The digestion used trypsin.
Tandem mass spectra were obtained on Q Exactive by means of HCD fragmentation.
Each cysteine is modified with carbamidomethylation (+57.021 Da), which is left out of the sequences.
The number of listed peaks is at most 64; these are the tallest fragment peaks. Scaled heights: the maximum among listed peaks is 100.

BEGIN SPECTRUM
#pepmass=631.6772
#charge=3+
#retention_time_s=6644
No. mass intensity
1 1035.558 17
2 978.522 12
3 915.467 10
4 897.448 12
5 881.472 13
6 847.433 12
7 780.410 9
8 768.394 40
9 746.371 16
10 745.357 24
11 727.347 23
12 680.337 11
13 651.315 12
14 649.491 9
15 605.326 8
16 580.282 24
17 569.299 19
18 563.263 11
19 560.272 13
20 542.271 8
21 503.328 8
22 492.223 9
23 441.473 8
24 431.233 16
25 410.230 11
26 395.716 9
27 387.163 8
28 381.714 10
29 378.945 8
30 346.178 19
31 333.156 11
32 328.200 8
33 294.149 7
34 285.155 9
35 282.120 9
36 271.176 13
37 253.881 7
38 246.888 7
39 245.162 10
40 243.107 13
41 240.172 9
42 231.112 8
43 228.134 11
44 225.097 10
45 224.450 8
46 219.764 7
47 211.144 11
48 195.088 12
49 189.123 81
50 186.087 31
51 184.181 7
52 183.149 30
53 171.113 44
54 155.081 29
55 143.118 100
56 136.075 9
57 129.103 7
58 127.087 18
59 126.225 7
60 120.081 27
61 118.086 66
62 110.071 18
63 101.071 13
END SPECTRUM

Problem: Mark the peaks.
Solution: y1 +V at 118.086, y2 +A at 189.123, y6 at 569.299, y6(2+) at 285.155, y8 +AQ at 768.394, y9 +L at 881.472, y10 +P at 978.522, y11 +G at 1035.558, b2 +AV at 171.113, b3 +G at 228.134, b6 +QGF at 560.272, b9 +AGG at 745.357, b11 +LG at 915.467, y7-NH3 at 680.337, b6-H2O at 542.271, b9-H2O at 727.347, b11-H2O at 897.448, a2 at 143.118, int. GP-CO at 127.087, int. GP at 155.081, int. PL-CO at 183.149, int. GQ at 186.087, int. HG at 195.088, int. PL at 211.144, int. SH at 225.097, int. GQG at 243.107, int. SHG at 282.120, int. QGF at 333.156, immonium Q at 101.071, immonium H at 110.071, immonium F at 120.081

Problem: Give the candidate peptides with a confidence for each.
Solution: {"AVGQGFAGGLGPLAQSHGVAV": 0.90}

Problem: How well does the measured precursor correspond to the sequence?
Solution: Compared with the calculated m/z (631.6708), the error amounts to +10.2 ppm.

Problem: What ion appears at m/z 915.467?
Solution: That peak, m/z 915.467, is b11: the first 11 residues (AVGQGFAGGLG), charge 1+.

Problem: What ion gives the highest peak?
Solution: m/z 143.118 is due to a2, that is, the first 2 residues (AV), charge 1+, minus CO.